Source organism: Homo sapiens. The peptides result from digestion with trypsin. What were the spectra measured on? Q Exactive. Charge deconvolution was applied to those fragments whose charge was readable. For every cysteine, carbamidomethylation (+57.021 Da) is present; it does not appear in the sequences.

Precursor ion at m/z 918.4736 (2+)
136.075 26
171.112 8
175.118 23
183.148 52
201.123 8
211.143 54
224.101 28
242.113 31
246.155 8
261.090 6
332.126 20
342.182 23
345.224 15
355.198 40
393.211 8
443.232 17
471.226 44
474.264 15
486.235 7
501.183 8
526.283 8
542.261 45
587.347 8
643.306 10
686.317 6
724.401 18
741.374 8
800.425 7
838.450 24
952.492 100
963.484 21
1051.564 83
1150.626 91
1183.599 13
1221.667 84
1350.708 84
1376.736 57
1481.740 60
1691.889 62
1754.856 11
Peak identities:
internal AV	171.112
y1	175.118
internal PL-CO	183.148
internal PL	211.143
b2-H2O	224.101
b2	242.113
y2	246.155
internal ME	261.090
internal MEA	332.126
internal PLM	342.182
y3	345.224
b3	355.198
internal PLME	471.226
y4	474.264
b4	486.235
y9++	526.283
internal PLMEA	542.261
y5	587.347
b6	686.317
y6	724.401
y13++	741.374
y7	838.450
y8	952.492
y9	1051.564
y10	1150.626
y11	1221.667
y12	1350.708
y13	1481.740
y15	1691.889
Proposed peptide: (+43.01)-TPLMEAVVNNHLEVAR
Estimated probability: 0.90
Lower-ranked matches: none
Formula: C78H130N24O25S
Monoisotopic mass: 1834.9360 Da
Bond coverage: 15 of 15
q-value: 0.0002
Order not fixed by the main ion series: none